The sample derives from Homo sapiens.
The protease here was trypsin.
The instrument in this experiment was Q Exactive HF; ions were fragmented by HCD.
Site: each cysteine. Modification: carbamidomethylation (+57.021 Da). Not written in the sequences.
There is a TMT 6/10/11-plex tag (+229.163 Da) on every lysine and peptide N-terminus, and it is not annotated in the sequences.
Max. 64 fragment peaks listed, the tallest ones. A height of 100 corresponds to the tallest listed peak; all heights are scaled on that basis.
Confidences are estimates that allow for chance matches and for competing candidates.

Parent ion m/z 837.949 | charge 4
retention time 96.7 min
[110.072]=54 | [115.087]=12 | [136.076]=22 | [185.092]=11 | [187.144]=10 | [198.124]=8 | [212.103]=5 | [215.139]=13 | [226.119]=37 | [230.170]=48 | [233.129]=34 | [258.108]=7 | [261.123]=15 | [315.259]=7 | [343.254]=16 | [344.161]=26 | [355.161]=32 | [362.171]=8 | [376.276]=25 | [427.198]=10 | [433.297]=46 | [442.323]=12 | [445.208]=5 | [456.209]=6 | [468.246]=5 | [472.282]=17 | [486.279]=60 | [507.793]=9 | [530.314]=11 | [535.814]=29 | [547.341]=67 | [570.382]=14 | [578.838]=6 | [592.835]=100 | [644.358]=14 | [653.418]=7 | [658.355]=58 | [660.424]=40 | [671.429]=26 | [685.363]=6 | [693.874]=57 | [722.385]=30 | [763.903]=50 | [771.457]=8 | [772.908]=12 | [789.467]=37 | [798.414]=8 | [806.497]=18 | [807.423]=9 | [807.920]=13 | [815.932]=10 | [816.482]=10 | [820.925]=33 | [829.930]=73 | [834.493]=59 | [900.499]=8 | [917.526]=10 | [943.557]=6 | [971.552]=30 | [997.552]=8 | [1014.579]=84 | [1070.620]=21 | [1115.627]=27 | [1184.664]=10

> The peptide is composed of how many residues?
Peptide length = 26 residues.

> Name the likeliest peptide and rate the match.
{"IVQTYHVNMAGTNPYTTITPQEINGK": "very high"}

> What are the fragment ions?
[(376.276, "y1"), (433.297, "y2"), (547.341, "y3"), (660.424, "y4"), (789.467, "y5"), (917.526, "y6"), (1014.579, "y7"), (507.793, "y7²⁺"), (1115.627, "y8"), (343.254, "b1"), (442.323, "b2"), (570.382, "b3"), (671.429, "b4"), (834.493, "b5"), (971.552, "b6"), (486.279, "b6²⁺"), (1070.620, "b7"), (535.814, "b7²⁺"), (1184.664, "b8"), (592.835, "b8²⁺"), (658.355, "b9²⁺"), (693.874, "b10²⁺"), (722.385, "b11²⁺"), (772.908, "b12²⁺"), (829.930, "b13²⁺"), (530.314, "y3-NH3"), (771.457, "y5-H2O"), (900.499, "y6-NH3"), (997.552, "y7-NH3"), (653.418, "b4-H2O"), (816.482, "b5-H2O"), (685.363, "b10-NH3²⁺"), (763.903, "b12-H2O²⁺"), (820.925, "b13-H2O²⁺"), (315.259, "a1"), (806.497, "a5"), (943.557, "a6"), (187.144, "internal TI-CO"), (198.124, "internal PQ-CO"), (212.103, "internal NP"), (215.139, "internal TI"), (226.119, "internal PQ"), (233.129, "internal PY-CO"), (258.108, "internal QE"), (261.123, "internal PY"), (344.161, "internal PYT-H2O"), (355.161, "internal PQE"), (362.171, "internal PYT"), (456.209, "internal TPQE"), (468.246, "internal PQEI"), (110.072, "H immonium"), (136.076, "Y immonium"), (230.170, "cleaved tag")]

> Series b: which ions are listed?
b1, b2, b3, b4, b5, b6, b7, b8, b9, b10, b11, b12 and b13.

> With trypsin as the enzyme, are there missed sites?
The peptide contains none.